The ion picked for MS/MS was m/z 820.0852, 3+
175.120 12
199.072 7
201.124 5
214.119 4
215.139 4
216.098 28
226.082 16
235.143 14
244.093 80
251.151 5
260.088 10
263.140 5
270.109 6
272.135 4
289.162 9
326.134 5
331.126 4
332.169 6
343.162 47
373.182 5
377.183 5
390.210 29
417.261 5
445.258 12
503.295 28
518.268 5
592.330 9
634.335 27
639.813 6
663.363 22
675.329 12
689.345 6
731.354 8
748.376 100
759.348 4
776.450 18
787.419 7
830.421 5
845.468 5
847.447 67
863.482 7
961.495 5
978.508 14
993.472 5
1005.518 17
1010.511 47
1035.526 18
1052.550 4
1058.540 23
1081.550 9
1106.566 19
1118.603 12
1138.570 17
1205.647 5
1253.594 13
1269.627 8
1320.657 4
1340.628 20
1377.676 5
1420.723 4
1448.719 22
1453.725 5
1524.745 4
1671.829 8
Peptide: NEVPPHIFAISDGAYVNMLTNR
Conf.: 99%
Runners-up: none
Precursor error: +9.2 ppm
Cleavages seen: 17 of 21
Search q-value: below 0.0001
Stretches of unproven order: N1-E2, P4-I7
Labelled peaks: y1 (175.12) | y2 (289.16) | y3 (390.21) | y4 (503.30) | y5 (634.34) | y6 (748.38) | y7 (847.45) | y8 (1010.51) | y9 (1081.55) | y10 (1138.57) | y11 (1253.59) | y12 (1340.63) | y13 (1453.73) | y14 (1524.75) | y15 (1671.83) | y19^2+ (1058.54) | b2 (244.09) | b3 (343.16) | b7 (787.42) | b9 (1005.52) | b10 (1118.60) | b12 (1320.66) | b13 (1377.68) | b13^2+ (689.35) | b14 (1448.72) | y2-NH3 (272.14) | y3-NH3 (373.18) | y6-NH3 (731.35) | y7-NH3 (830.42) | b2-H2O (226.08) | b3-NH3 (326.13) | a2 (216.10) | a14 (1420.72) | int. IS (201.12) | int. VN (214.12) | int. LT (215.14) | int. YV-CO (235.14) | int. HI (251.15) | int. SDG (260.09) | int. YV (263.14) | int. SDGA (331.13) | int. YVN (377.18) | int. PPHI (445.26) | int. PPHIFA (663.36)

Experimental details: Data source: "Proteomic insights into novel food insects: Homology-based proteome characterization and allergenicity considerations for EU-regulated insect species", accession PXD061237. Six edible insect species were profiled by nanoflow LC-MS/MS to build homology-based protein databases and detect allergens. The design compares species rather than treatments. Conditions of this sample: material: dried whole insect powder. The protease here was trypsin. Instrument used: Q Exactive HF.